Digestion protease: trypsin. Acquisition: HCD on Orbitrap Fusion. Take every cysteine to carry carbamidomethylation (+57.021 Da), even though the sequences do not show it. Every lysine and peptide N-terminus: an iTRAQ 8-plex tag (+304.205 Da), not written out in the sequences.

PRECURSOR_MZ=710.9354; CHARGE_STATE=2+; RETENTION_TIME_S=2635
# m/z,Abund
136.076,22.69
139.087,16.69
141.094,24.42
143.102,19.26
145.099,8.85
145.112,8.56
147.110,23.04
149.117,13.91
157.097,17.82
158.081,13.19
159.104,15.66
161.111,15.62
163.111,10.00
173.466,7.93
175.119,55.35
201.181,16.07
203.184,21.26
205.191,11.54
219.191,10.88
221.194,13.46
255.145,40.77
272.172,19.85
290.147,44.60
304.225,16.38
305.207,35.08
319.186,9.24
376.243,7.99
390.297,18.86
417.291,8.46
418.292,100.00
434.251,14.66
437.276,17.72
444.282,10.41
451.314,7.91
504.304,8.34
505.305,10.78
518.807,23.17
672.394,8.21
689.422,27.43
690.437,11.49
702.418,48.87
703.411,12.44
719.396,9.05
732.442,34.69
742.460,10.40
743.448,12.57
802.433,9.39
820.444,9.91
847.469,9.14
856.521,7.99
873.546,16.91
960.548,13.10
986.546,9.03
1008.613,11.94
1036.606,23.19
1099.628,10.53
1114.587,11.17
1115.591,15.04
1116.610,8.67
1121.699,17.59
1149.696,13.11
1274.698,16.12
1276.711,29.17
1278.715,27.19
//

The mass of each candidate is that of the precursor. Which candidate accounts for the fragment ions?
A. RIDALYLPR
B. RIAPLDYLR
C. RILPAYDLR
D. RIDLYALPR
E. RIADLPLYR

Answer: A

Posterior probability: 99%
Peaks accounted for:
* 136.08 = imm(Y)
* 175.12 = y1
* 255.15 = y2-NH3
* 272.17 = y2
* 437.28 = b5++
* 518.81 = b6++
* 672.39 = b3-NH3
* 689.42 = b3
* 702.42 = parent-NH3++
* 732.44 = y6
* 742.46 = b4-H2O
* 743.45 = b4-NH3
* 847.47 = y7
* 856.52 = b5-NH3
* 873.55 = b5
* 960.55 = y8
* 1008.61 = a6
* 1036.61 = b6
* 1121.70 = a7
* 1149.70 = b7